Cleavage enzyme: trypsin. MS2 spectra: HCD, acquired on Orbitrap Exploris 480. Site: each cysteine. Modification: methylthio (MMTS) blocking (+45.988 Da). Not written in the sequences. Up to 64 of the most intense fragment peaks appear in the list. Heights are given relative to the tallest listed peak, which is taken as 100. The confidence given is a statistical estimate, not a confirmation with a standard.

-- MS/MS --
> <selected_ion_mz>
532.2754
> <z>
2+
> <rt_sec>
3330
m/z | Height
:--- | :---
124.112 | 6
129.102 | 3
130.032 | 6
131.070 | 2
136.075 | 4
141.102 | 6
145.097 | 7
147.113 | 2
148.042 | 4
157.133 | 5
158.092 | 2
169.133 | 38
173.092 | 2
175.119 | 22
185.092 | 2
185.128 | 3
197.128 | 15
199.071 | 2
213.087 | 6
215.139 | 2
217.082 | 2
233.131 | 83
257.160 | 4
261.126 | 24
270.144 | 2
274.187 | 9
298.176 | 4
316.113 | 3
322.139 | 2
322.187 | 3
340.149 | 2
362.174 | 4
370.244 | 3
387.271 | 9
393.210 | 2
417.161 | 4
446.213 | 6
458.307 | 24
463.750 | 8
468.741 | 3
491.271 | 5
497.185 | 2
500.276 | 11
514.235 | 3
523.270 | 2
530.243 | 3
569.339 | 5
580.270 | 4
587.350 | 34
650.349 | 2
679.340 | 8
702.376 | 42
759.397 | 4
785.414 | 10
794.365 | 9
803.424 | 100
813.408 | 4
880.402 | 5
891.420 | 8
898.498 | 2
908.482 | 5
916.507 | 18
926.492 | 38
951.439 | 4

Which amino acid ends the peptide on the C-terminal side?
Residue: arginine (R).

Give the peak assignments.
int(AL-CO) 157.133
y1-NH3 158.092
y1 175.119
int(AL) 185.128
b2-CH4SO 197.128
int(TD-H2O) 199.071
int(LT) 215.139
int(TD) 217.082
a2 233.131
y2-NH3 257.160
b2 261.126
y2 274.187
b3-CH4SO 298.176
int(DEA) 316.113
b3 362.174
y3-NH3 370.244
y3 387.271
y7-H2O^2 393.210
int(TDEA) 417.161
y4 458.307
precursor-CH4SO^2 500.276
precursor-H2O^2 523.270
y5-H2O 569.339
y5 587.350
y6 702.376
y7-H2O 785.414
y7 803.424
y8-H2O 898.498
y8 916.507

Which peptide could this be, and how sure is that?
* M[Oxidation]LTDEALVR (prob. 99%)

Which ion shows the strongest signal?
The peak at m/z 803.424 comes from y7, that is, the last 7 residues (TDEALVR), charge 1+.

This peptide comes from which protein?
protein-serine/threonine phosphatase (AXG93_1054s1280, A0A176WP33), residues 459 to 467; number of other genes with the same peptide: 1.